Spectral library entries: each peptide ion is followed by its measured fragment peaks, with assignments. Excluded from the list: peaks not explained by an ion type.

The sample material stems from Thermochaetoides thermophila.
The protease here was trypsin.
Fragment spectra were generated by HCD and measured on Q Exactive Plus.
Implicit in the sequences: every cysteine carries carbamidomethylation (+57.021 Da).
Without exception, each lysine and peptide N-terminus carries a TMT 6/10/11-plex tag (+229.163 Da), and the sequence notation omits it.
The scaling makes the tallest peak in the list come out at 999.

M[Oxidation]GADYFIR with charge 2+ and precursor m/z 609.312
'120.081','36' [imm F];'136.075','19' [imm Y];'158.092','11' [y1-NH3];'175.119','78' [y1];'230.170','98' [tag ion];'271.175','22' [y2-NH3];'556.291','135' [b4-CH4SO];'577.312','999' [prec-CH4SO++]
'598.334','168' [y4];'620.289','38' [b4];'719.355','56' [b5-CH4SO];'783.354','22' [b5];'841.419','65' [y7];'866.423','87' [b6-CH4SO];'930.420','25' [b6];'979.509','24' [b7-CH4SO]
P(correct): 0.99

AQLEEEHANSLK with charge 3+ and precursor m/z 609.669
'102.055','37' [imm E];'110.071','594' [imm H];'209.103','50' [int HA];'230.170','167' [tag ion];'249.097','31' [int EH-H2O];'259.092','21' [int EE];'267.107','46' [int EH];'301.206','34' [b1]
'338.144','25' [int EHA];'376.274','312' [y1];'429.265','109' [b2];'449.768','150' [y6++];'489.359','205' [y2];'505.283','24' [y7-H2O++];'514.290','31' [y7++];'524.765','56' [b7-H2O++]
'533.771','466' [b7++];'542.349','118' [b3];'569.289','169' [b8++];'576.391','279' [y3];'603.668','103' [prec-H2O+++];'603.997','271' [prec-NH3+++];'626.310','122' [b9++];'643.396','22' [a4]
'660.818','60' [b10-H2O++];'669.823','66' [b10++];'671.391','241' [b4];'673.406','93' [y4-NH3];'690.434','669' [y4];'717.364','20' [b11-H2O++];'717.862','22' [b11-NH3++];'744.444','72' [y5-NH3]
'761.471','657' [y5];'772.440','103' [a5];'800.434','434' [b5];'898.529','68' [y6];'901.480','137' [a6];'911.467','22' [b6-H2O];'929.476','999' [b6];'1066.534','36' [b7]
P(correct): 0.99